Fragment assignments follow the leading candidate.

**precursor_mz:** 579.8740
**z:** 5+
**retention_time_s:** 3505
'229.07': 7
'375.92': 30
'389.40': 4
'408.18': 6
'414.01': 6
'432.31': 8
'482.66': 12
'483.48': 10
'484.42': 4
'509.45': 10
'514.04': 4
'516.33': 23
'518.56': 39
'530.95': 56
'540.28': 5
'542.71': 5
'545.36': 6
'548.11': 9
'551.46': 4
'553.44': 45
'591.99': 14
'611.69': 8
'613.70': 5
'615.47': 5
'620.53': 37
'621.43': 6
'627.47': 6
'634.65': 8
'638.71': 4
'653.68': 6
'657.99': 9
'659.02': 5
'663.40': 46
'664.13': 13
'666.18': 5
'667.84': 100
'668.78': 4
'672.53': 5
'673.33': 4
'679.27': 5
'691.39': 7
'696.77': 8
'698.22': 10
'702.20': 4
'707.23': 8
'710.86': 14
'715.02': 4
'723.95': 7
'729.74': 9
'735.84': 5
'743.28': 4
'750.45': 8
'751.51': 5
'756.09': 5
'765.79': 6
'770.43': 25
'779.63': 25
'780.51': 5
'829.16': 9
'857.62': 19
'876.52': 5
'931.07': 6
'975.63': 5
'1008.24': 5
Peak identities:
  750.45 y6
  375.92 y6++
  482.66 y8++ +TL
  518.56 y9++ +A
  591.99 y10++ +F
  620.53 y11++ +G
  229.07 b2 +LD
  691.39 b6
  698.22 b12++
  779.63 b13++ +Y
  829.16 b14++ +V
  931.07 b16++ +GF
  770.43 b13-H2O++
  857.62 b15++ or y22+++
Best candidate: LDPYDSSEDDKEYVGFATLPNQVHR
How sure: 99%
Lower-ranked matches: none found
Matched intensity: 31%
Backbone bonds with an ion: 9 of 24
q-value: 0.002
Residues the ladder does not order: L1-D2, P3-S6, S7-E12, T18-L19, P20-R25

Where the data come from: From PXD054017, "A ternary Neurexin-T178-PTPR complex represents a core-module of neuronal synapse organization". Species listed for the study: Mus musculus and Rattus norvegicus. The digestion used trypsin. Acquired with CID fragmentation. Expect fragment mass errors of up to 0.5 m/z.